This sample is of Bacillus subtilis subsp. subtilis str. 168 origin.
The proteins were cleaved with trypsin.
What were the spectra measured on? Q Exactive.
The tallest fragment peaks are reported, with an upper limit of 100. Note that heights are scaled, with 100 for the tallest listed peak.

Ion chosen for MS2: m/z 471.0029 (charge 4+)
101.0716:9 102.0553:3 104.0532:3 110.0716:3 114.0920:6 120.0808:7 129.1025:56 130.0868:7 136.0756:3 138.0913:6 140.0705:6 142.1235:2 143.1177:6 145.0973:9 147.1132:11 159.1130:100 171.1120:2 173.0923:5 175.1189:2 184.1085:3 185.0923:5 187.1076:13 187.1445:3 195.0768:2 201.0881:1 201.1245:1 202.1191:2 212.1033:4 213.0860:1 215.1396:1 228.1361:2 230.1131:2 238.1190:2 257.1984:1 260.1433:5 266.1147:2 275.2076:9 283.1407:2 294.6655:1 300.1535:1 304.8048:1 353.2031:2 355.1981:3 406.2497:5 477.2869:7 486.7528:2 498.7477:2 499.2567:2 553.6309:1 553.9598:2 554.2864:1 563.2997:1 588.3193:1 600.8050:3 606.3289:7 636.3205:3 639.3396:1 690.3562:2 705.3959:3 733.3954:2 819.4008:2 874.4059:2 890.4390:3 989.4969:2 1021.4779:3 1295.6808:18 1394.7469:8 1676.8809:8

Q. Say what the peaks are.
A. 101.0716 = Imm-Q, 102.0553 = Imm-E, 104.0532 = Imm-M, 129.1025 = y1-H2O, 130.0868 = y1-NH3, 136.0756 = Imm-Y, 143.1177 = internal AV-CO, 145.0973 = internal TA-CO, 147.1132 = y1, 159.1130 = a2, 171.1120 = internal AV, 173.0923 = internal TA, 187.1076 = b2, 201.0881 = internal EA, 202.1191 = internal QT-CO, 212.1033 = internal QT-H2O, 228.1361 = internal VQ, 230.1131 = internal QT, 257.1984 = y2-H2O, 260.1433 = internal MK, 275.2076 = y2, 294.6655 = y5-H2O 2+, 300.1535 = internal VEA, 353.2031 = y6 2+, 406.2497 = y3, 477.2869 = y4, 588.3193 = y5-H2O, 606.3289 = y5, 639.3396 = y11-H2O 2+, 705.3959 = y6, 733.3954 = y13 2+, 1295.6808 = y11, 1394.7469 = y12, 1676.8809 = y15-H2O

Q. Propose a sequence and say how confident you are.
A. SVQTAVGDRYVVEAMKK (almost certain, 99%)

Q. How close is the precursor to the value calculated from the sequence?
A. Since the calculated m/z is 471.0029, the error works out to 0.0 ppm.

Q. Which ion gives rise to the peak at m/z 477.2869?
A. The ion observed at m/z 477.2869 is y4. It represents the last 4 residues (AMKK), charge 1+.

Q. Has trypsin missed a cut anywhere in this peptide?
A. Missed after R9 and K16; count 2.